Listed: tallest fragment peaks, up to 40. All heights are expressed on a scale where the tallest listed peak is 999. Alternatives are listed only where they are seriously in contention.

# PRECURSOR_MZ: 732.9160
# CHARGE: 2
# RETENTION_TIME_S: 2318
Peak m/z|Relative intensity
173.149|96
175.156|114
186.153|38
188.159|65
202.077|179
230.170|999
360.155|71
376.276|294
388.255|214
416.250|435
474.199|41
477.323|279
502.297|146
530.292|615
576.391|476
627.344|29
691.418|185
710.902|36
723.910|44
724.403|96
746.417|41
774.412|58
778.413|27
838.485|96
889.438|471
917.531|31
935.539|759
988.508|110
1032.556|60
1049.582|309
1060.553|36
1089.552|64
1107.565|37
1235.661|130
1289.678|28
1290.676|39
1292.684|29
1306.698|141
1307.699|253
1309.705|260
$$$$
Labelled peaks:
y1 376.276
y2 477.323
y3 576.391
y4 691.418
y5 838.485
y6 935.539
y7 1049.582
b1 416.250
b2 530.292
b3 627.344
b4 774.412
b5 889.438
b6 988.508
b7 1089.552
y6-18 917.531
y7-17 1032.556
a1 388.255
a2 502.297
a4 746.417
precursor-18^2+ 723.910
precursor-17^2+ 724.403
internal PFD 360.155
internal NPFD 474.199
whole tag 230.170
Peptide: [TMT6plex]-WNPFDVTK[TMT6plex]
Reliability: 99%
Competing matches: none
Chemical formula: C64[13C]8H107N13[15N]2O17
Precursor mass error: -0.3 ppm
Bonds covered: 7 of 7

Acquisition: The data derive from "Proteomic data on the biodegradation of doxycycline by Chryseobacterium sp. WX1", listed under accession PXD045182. Organism: Chryseobacterium sp. P567. The proteins had been digested by trypsin. The spectra come from Orbitrap Exploris 480, and fragmentation was by HCD.